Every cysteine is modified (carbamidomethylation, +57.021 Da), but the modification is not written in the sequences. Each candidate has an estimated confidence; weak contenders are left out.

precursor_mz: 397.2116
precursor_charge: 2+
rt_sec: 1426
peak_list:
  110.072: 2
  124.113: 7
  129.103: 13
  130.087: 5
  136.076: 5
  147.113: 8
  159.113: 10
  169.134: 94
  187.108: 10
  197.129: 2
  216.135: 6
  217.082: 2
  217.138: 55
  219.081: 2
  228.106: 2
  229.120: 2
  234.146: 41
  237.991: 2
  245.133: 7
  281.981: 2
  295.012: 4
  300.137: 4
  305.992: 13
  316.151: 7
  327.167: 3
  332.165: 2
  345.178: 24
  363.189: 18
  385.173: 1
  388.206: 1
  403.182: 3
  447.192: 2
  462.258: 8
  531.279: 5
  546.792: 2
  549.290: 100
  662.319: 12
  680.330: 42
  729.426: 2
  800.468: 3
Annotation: 147.113 (y(1)+), 234.146 (y(2)+), 363.189 (y(3)+), 462.258 (y(4)+), 549.290 (y(5)+), 680.330 (y(6)+), 245.133 (b(2)+), 332.165 (b(3)+), 129.103 (y(1)-H2O+), 130.087 (y(1)-NH3+), 216.135 (y(2)-H2O+), 345.178 (y(3)-H2O+), 531.279 (y(5)-H2O+), 662.319 (y(6)-H2O+), 217.138 (a(2)+), 388.206 (prec-H2O++), 159.113 (int SV-CO), 187.108 (int SV), 217.082 (int ES), 219.081 (int MS), 229.120 (int VE), 316.151 (int SVE), 403.182 (int SVES), 447.192 (int MSVE)
Suggested sequence: LMSVESK (prob. 0.99)
Modified residues: none
Chemical formula: C33H60N8O12S
Calculated monoisotopic mass: 792.4051 Da
Share of listed intensity explained: 72%
Taxon: Homo sapiens
Precursor neutral mass: 792.409 Da
Order not shown by the fragments: none

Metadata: The sample derives from Homo sapiens. The digesting enzyme was trypsin. For these spectra the fragmentation method was HCD.